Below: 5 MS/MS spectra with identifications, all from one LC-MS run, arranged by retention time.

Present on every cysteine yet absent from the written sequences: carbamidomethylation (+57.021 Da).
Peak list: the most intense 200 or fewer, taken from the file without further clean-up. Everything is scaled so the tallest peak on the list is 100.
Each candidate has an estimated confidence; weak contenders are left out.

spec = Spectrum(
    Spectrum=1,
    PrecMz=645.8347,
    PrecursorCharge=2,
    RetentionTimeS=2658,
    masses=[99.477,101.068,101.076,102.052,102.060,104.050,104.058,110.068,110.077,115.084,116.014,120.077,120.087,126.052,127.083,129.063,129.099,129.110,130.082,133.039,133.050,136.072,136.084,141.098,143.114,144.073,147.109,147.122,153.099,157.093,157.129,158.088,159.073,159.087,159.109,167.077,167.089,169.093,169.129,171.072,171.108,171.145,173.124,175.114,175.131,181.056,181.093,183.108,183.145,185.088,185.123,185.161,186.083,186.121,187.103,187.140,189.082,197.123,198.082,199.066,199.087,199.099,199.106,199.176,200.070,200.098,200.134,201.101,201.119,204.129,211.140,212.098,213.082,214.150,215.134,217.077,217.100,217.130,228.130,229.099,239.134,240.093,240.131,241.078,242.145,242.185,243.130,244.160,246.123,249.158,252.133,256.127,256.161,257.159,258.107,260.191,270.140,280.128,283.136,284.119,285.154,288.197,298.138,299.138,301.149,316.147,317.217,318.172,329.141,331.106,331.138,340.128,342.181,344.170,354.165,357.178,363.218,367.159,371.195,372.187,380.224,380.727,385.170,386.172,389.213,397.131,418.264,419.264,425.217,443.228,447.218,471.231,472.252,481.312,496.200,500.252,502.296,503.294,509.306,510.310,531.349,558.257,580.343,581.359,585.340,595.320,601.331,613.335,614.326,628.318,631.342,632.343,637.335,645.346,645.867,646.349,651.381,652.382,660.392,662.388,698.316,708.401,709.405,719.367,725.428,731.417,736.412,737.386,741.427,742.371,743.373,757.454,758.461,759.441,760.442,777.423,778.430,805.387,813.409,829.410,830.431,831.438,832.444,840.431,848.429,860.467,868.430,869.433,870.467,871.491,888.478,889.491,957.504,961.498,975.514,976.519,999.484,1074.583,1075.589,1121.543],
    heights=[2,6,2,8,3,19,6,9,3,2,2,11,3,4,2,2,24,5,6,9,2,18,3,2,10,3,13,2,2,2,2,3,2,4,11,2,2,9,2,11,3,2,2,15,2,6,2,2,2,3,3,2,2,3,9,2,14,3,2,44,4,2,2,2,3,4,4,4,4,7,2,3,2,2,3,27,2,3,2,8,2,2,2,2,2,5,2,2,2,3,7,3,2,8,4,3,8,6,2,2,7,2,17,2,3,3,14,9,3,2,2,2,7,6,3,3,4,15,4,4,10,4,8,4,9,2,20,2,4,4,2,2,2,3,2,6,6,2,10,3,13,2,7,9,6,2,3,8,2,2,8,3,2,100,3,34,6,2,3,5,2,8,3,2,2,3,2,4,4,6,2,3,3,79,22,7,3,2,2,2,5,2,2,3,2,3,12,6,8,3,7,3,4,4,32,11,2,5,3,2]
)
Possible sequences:
  ESVSEPMLTGLK	0.99
Formula: C55H95N13O20S
Assigned peaks:
242.19: y2-H2O
298.14: b3-H2O
316.15: b3
317.22: y3
342.18: internal PML
380.22: y7^2
380.73: y7^2 13C
385.17: b4-H2O
386.17: b4-H2O 13C
418.26: y4
419.26: y4 13C
443.23: internal PMLT
500.25: internal PMLTG
531.35: y5
613.34: internal PMLTGL
662.39: y6
741.43: y7-H2O
759.44: y7
760.44: y7 13C
870.47: y8-H2O
888.48: y8
957.50: y9-H2O
975.51: y9
976.52: y9 13C
1074.58: y10
1075.59: y10 13C

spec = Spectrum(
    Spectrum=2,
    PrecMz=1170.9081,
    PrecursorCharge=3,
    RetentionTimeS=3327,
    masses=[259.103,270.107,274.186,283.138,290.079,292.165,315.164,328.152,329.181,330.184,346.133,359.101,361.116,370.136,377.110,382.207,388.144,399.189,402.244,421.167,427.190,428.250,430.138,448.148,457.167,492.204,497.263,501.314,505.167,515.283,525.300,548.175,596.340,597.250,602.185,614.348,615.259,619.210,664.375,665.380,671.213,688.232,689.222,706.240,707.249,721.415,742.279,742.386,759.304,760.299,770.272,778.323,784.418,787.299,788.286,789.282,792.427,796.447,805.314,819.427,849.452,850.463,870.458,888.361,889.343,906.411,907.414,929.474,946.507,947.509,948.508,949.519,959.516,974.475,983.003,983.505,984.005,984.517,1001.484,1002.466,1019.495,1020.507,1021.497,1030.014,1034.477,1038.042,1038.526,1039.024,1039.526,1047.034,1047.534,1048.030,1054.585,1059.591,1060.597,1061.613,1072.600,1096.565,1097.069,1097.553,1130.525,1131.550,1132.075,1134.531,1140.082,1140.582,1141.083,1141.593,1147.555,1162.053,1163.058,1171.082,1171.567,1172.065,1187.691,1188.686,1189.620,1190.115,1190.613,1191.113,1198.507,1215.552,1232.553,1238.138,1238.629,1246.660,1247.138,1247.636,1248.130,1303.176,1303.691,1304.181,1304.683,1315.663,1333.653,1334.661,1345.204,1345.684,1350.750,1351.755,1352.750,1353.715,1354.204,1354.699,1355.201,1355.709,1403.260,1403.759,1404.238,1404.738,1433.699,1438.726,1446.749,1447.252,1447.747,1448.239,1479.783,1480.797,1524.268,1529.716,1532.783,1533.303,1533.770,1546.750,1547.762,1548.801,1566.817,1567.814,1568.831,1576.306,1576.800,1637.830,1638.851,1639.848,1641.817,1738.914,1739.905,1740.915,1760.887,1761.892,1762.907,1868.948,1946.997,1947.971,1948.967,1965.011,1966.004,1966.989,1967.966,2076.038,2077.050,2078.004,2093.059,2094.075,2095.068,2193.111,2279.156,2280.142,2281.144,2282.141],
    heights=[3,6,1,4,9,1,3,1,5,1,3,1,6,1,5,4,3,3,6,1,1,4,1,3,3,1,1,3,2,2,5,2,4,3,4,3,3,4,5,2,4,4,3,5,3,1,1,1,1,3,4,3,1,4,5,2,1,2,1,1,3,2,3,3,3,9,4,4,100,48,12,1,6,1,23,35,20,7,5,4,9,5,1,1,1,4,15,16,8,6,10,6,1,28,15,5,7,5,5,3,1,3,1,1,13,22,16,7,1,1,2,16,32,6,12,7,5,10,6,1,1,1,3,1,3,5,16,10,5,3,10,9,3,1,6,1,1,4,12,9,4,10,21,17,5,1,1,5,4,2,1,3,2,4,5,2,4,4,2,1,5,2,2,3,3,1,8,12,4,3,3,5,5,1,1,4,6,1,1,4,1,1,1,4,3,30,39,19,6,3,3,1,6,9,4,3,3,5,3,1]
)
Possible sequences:
  ACESGNSVTLNVSVQPETASEYKLPGQYVQVR	0.99
Formula: C150H240N42O53S
Assigned peaks:
259.10: internal SGN
274.19: y2
283.14: internal PGQ
290.08: internal CE
292.17: internal YK
315.16: internal SVQ
328.15: internal PET
329.18: internal TLN
330.18: internal TLN 13C
346.13: internal SGNS
359.10: internal CES-H2O
361.12: b3
377.11: internal CES
388.14: internal ESGN
399.19: internal PETA
402.24: y3
428.25: internal VTLN
430.14: b4-H2O
448.15: b4
501.31: y4
505.17: b5
602.19: b6-NH3
615.26: internal PETASE
619.21: b6
664.38: y5
665.38: y5 13C
688.23: b7-H2O
689.22: b7-NH3
706.24: b7
707.25: b7 13C
787.30: b8-H2O
788.29: b8-NH3
789.28: b8-NH3 13C
792.43: y6
805.31: b8
819.43: y14^2
849.45: y7
850.46: y7 13C
888.36: b9-H2O
889.34: b9-NH3
929.47: y8-NH3
946.51: y8
947.51: y8 13C
948.51: y8 13C2
949.52: y8 13C3
983.00: y17^2
983.51: y17^2 13C
984.01: y17^2 13C2
1038.04: y18-H2O^2
1038.53: y18-NH3^2
1039.02: y18-NH3^2 13C
1039.53: y18-NH3^2 13C2
1047.03: y18^2
1047.53: y18^2 13C
1048.03: y18^2 13C2
1059.59: y9
1060.60: y9 13C
1096.57: y19^2
1097.07: y19^2 13C
1140.08: y20^2
1140.58: y20^2 13C
1141.08: y20^2 13C2
1141.59: y20^2 13C3
1187.69: y10
1188.69: y10 13C
1189.62: y21^2
1190.12: y21^2 13C
1190.61: y21^2 13C2
1191.11: y21^2 13C3
1232.55: b12
1238.14: y22-NH3^2
1238.63: y22-NH3^2 13C
1303.18: y23^2
1345.20: y24-NH3^2
1350.75: y11
1351.76: y11 13C
1352.75: y11 13C2
1353.72: y24^2
1446.75: y26^2
1447.25: y26^2 13C
1447.75: y26^2 13C2
1448.24: y26^2 13C3
1479.78: y12
1480.80: y12 13C
1548.80: y13-H2O
1566.82: y13
1567.81: y13 13C
1568.83: y13 13C2
1738.91: y15
1739.91: y15 13C
1740.92: y15 13C2
1947.00: y17-H2O
1947.97: y17-NH3
1948.97: y17-NH3 13C
1965.01: y17
1966.00: y17 13C
2076.04: y18-NH3
2077.05: y18-NH3 13C
2093.06: y18
2094.08: y18 13C
2095.07: y18 13C2
2279.16: y20
2280.14: y20 13C
2281.14: y20 13C2
2282.14: y20 13C3

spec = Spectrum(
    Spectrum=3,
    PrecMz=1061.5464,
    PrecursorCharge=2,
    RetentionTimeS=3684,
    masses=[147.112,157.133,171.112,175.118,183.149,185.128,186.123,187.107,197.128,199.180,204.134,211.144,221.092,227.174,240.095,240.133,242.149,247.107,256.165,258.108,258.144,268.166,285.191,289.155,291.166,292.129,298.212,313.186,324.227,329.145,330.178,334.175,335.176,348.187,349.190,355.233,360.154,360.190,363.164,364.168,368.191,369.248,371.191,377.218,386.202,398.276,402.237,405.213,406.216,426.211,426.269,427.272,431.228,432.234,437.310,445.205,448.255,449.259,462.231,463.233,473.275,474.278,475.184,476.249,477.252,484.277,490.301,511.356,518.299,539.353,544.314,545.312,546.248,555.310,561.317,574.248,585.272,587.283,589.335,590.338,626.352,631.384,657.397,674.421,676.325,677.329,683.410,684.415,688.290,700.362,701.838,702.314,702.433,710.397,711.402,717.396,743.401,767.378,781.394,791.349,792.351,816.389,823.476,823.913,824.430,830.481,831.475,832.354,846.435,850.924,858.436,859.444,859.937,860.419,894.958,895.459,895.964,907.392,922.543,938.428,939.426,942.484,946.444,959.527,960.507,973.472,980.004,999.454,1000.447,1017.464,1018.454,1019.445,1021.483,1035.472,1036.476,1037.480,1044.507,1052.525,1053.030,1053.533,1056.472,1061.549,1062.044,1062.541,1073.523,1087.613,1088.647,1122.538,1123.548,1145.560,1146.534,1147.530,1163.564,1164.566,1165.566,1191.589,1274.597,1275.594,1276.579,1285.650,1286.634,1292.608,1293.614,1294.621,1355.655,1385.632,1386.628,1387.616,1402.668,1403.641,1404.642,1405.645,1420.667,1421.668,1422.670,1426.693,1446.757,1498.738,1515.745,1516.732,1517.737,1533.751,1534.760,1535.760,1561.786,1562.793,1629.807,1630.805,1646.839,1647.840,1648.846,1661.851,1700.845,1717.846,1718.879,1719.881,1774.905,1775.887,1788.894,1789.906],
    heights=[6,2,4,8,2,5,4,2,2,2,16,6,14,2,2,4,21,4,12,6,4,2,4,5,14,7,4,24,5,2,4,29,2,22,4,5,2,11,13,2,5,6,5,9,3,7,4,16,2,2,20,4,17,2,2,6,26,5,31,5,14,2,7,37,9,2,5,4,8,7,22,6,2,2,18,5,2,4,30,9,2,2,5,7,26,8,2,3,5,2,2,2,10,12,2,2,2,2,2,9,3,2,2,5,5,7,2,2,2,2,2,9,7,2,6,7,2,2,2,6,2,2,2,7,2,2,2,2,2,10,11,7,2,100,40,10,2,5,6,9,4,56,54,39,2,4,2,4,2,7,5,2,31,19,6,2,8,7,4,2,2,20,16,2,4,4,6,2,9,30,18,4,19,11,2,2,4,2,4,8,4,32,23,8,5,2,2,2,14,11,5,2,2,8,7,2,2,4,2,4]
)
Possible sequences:
  YGLAALLQEKPFDDVNGSGK	0.99
Formula: C95H148N24O31
Assigned peaks:
147.11: y1
157.13: internal LA-CO
171.11: internal GL
185.13: internal LA
186.12: y2-H2O
187.11: y2-NH3
199.18: internal LL-CO
204.13: y2
221.09: b2
227.17: internal LL
240.10: internal QE-H2O
240.13: internal EK-H2O
242.15: internal LQ
256.17: internal LAA
258.11: internal QE
258.14: internal EK
291.17: y3
298.21: internal ALL
313.19: internal GLAA
329.15: internal DVN
330.18: y4-H2O
334.18: b3
335.18: b3 13C
348.19: y4
349.19: y4 13C
355.23: internal LLQ
360.15: internal PFD
368.19: internal QEK-H2O
369.25: internal LAAL
371.19: internal LQE
377.22: a4
386.20: internal QEK
405.21: b4
406.22: b4 13C
426.27: internal ALLQ
427.27: internal ALLQ 13C
445.21: y5-NH3
448.26: a5
449.26: a5 13C
462.23: y5
463.23: y5 13C
475.18: internal PFDD
476.25: b5
477.25: b5 13C
484.28: internal LLQE
544.31: b10^2
574.25: internal PFDDV
589.34: b6
590.34: b6 13C
676.33: y7
677.33: y7 13C
684.42: b7-H2O
688.29: internal PFDDVN
701.84: y13-H2O^2
767.38: y14^2
781.39: b14^2
791.35: y8
792.35: y8 13C
823.91: y15^2
830.48: b8
850.92: y16-NH3^2
859.44: y16^2
894.96: y17^2
895.46: y17^2 13C
895.96: y17^2 13C2
938.43: y9
939.43: y9 13C
942.48: b9-NH3
959.53: b9
980.00: y19^2
1017.46: y10-H2O
1018.45: y10-NH3
1035.47: y10
1036.48: y10 13C
1037.48: y10 13C2
1052.53: precursor-H2O^2
1053.03: precursor-H2O^2 13C
1053.53: precursor-H2O^2 13C2
1061.55: precursor^2
1062.04: precursor^2 13C
1062.54: precursor^2 13C2
1087.61: b10
1145.56: y11-H2O
1146.53: y11-NH3
1147.53: y11-NH3 13C
1163.56: y11
1164.57: y11 13C
1165.57: y11 13C2
1274.60: y12-H2O
1275.59: y12-H2O 13C
1292.61: y12
1293.61: y12 13C
1294.62: y12 13C2
1402.67: y13-H2O
1403.64: y13-NH3
1404.64: y13-NH3 13C
1405.65: y13-NH3 13C2
1420.67: y13
1421.67: y13 13C
1422.67: y13 13C2
1446.76: b13
1515.75: y14-H2O
1516.73: y14-NH3
1517.74: y14-NH3 13C
1533.75: y14
1534.76: y14 13C
1535.76: y14 13C2
1561.79: b14
1562.79: b14 13C
1629.81: y15-NH3
1630.81: y15-NH3 13C
1646.84: y15
1647.84: y15 13C
1648.85: y15 13C2
1700.85: y16-NH3
1774.91: b16
1788.89: y17

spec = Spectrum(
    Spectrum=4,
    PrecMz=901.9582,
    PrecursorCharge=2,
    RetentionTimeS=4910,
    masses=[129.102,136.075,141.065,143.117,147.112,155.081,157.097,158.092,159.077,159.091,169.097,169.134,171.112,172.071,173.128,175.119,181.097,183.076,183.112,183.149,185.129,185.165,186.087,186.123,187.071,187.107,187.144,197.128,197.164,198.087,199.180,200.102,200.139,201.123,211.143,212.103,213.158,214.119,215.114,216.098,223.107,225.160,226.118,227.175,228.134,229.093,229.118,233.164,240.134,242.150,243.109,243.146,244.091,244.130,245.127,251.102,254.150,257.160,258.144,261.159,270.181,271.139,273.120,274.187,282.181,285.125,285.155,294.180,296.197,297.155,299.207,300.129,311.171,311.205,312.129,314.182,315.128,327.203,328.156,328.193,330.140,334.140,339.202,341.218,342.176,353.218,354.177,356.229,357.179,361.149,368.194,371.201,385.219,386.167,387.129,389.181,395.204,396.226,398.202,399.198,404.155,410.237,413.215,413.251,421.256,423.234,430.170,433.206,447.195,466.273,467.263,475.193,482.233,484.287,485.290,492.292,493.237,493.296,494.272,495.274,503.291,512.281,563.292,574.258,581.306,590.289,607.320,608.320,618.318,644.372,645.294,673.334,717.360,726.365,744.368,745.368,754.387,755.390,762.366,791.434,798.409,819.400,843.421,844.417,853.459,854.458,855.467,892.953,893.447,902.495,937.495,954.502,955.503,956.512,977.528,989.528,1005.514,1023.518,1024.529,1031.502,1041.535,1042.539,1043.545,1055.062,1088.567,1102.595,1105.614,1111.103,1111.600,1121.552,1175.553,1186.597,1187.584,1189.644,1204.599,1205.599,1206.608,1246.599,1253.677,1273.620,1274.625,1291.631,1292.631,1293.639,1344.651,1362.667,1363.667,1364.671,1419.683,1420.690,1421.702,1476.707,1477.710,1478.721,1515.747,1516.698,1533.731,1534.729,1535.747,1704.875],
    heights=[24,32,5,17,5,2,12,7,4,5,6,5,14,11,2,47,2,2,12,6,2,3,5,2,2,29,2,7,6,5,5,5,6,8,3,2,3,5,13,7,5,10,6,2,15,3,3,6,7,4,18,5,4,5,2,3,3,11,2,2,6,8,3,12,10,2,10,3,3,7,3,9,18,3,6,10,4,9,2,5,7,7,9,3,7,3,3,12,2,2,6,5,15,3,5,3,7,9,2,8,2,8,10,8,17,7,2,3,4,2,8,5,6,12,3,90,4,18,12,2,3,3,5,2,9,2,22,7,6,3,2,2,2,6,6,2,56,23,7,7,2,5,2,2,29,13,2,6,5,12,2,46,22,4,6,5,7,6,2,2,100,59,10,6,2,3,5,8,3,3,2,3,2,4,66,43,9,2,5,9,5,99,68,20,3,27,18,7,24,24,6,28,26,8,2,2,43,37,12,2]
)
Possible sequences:
  VGLGGGASYSTVFDAFVR	0.99
Formula: C82H123N21O25
Assigned peaks:
129.10: a2
136.08: imm(Y)
141.07: internal AS-H2O
143.12: internal GL-CO
157.10: b2
158.09: y1-NH3
159.08: internal AS
171.11: internal GL
172.07: internal GGG
173.13: internal TV-CO
175.12: y1
183.11: internal TV-H2O
186.09: internal GGA
187.07: internal DA
198.09: internal GAS-H2O
201.12: internal TV
216.10: internal GAS
223.11: internal SY-CO
228.13: internal GLG
243.11: internal GGGA
251.10: internal SY
257.16: y2-NH3
270.18: b3
273.12: internal GGAS
274.19: y2
285.16: internal GLGG
299.21: a4
327.20: b4
334.14: internal FDA
421.26: y3
423.23: b6-H2O
433.21: internal VFDA
484.29: a7
485.29: a7 13C
492.29: y4
493.30: y4 13C
494.27: b7-H2O
495.27: b7-H2O 13C
512.28: b7
581.31: b8-H2O
590.29: y5-NH3
607.32: y5
608.32: y5 13C
744.37: b9-H2O
745.37: b9-H2O 13C
754.39: y6
755.39: y6 13C
843.42: y17-H2O^2
853.46: y7
854.46: y7 13C
855.47: y7 13C2
892.95: precursor-H2O^2
893.45: precursor-H2O^2 13C
954.50: y8
955.50: y8 13C
956.51: y8 13C2
1023.52: y9-H2O
1024.53: y9-H2O 13C
1041.54: y9
1042.54: y9 13C
1043.55: y9 13C2
1186.60: y10-H2O
1204.60: y10
1205.60: y10 13C
1206.61: y10 13C2
1273.62: y11-H2O
1274.63: y11-H2O 13C
1291.63: y11
1292.63: y11 13C
1293.64: y11 13C2
1344.65: y12-H2O
1362.67: y12
1363.67: y12 13C
1364.67: y12 13C2
1419.68: y13
1420.69: y13 13C
1421.70: y13 13C2
1476.71: y14
1477.71: y14 13C
1478.72: y14 13C2
1516.70: y15-NH3
1533.73: y15
1534.73: y15 13C

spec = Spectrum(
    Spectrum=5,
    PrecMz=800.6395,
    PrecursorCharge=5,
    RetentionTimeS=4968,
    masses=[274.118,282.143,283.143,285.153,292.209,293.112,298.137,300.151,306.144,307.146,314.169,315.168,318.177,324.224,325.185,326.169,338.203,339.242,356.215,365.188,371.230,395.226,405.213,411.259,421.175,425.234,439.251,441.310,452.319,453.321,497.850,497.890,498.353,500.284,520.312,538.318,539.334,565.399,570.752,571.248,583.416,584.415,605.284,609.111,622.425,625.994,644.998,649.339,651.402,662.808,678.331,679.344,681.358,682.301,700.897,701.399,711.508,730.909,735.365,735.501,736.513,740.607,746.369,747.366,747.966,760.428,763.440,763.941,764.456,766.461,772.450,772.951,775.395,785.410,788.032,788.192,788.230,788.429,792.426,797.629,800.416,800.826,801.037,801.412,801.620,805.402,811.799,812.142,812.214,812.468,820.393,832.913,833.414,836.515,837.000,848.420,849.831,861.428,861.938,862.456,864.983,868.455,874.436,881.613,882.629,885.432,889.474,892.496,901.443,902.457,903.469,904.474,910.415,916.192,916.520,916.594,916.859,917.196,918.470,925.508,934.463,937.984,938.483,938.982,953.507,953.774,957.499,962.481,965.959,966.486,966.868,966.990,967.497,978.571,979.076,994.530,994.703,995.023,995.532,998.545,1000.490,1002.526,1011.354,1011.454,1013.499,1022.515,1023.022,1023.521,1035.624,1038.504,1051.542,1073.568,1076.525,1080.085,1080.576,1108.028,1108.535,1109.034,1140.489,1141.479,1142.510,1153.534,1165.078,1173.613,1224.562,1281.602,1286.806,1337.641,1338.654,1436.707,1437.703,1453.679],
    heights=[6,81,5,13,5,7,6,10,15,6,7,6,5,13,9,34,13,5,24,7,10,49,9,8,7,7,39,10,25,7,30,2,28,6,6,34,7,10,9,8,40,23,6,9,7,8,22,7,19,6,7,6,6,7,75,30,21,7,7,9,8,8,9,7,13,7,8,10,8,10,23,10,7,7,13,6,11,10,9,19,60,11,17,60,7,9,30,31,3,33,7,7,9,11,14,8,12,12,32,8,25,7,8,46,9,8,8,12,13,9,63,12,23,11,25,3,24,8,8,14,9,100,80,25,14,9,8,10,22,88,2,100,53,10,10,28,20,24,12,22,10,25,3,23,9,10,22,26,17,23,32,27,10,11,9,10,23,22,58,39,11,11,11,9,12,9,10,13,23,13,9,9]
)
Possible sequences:
  (ac)-M(ox)LNQHSLEEIAEIHNLLGNIKQEYEIGIKPLLIK	0.90
Formula: C180H296N46O54S
Assigned peaks:
282.14: internal EIG-H2O
285.15: internal LGN
292.21: y5^2
300.15: internal EIG
314.17: internal EIA
324.22: internal PLL
365.19: internal IHN
441.31: y8^2
452.32: internal IKPL
453.32: internal IKPL 13C
497.85: y9^2
498.35: y9^2 13C
570.75: b9^2
583.42: y5
584.42: y5 13C
662.81: b11^2
682.30: b5
711.51: y6
763.44: y13-H2O^2
763.94: y13-NH3^2
772.45: y13^2
772.95: y13^2 13C
811.80: y21^3
836.52: y14^2
881.61: y8
916.19: y24^3
916.52: y24^3 13C
916.86: y24^3 13C2
917.20: y24^3 13C3
965.96: b16^2
978.57: y17^2
979.08: y17^2 13C
994.70: y9
1011.45: b8
1013.50: b17-H2O^2
1022.52: b17^2
1023.02: b17^2 13C
1023.52: b17^2 13C2
1108.03: b19^2
1108.54: b19^2 13C
1109.03: b19^2 13C2
1140.49: b9
1286.81: y11
1453.68: b12

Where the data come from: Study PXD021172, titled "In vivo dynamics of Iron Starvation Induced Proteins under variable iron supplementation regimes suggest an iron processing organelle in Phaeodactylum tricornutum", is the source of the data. Source organism: Phaeodactylum tricornutum. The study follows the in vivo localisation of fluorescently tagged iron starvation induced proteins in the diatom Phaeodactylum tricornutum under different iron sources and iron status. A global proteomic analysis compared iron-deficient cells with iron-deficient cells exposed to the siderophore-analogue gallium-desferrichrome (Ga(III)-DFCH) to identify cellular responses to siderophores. The sample: material: cells. Protease: trypsin. Which instrument? Q Exactive Plus.